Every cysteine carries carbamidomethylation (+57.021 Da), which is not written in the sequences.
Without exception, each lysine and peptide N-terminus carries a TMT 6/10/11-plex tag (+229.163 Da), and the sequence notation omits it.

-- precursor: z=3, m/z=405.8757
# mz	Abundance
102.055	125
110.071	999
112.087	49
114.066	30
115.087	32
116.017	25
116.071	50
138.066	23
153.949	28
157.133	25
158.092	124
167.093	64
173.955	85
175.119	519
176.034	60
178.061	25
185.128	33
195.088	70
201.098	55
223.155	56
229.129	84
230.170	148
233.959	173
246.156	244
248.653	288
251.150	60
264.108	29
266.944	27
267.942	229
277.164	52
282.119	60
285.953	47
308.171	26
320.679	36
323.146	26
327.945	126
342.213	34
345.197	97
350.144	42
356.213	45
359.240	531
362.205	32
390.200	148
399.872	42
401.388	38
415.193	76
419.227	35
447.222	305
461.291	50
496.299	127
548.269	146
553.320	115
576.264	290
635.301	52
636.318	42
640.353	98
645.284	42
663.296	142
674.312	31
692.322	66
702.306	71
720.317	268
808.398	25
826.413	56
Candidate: CGESGHLAR (99%)
Modifications: only the fixed ones | Molecular formula: C46[13C]4H83N16[15N]O16S | Calculated mass: 1214.6029 Da | Matched intensity: 80% | Bonds covered: 8 of 8 | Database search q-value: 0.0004 | Observed mass: 1214.605 Da | Order not shown by the fragments: none
Labelled peaks:
110.07  imm(H)
359.24  y3+
175.12  y1+
447.22  b2+
576.26  b3+
248.65  y4++
720.32  b5+
246.16  y2+
230.17  intact tag
390.20  b1+
548.27  a3+
663.30  b4+
496.30  y4+
102.06  imm(E)
158.09  y1-NH3+
553.32  y5+
640.35  y6+
229.13  y2-NH3+
702.31  b5-H2O+
195.09  internal GH
692.32  a5+
167.09  internal GH-CO
282.12  internal SGH
251.15  internal HL
223.16  internal HL-CO
826.41  y8+
635.30  a4+
277.16  y5++
112.09  imm(R-NH3)
399.87  precursor-H2O+++
645.28  b4-H2O+
320.68  y6++
419.23  a2+
342.21  y3-NH3+
185.13  internal LA
362.21  a1+
264.11  internal SGH-H2O
308.17  internal GHL
808.40  y8-H2O+
157.13  internal LA-CO

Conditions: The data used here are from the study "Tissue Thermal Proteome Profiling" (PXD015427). Sample source (organism): Rattus norvegicus. Protease used: trypsin. The peptide ions were fragmented by HCD; the mass spectrometer was Q Exactive.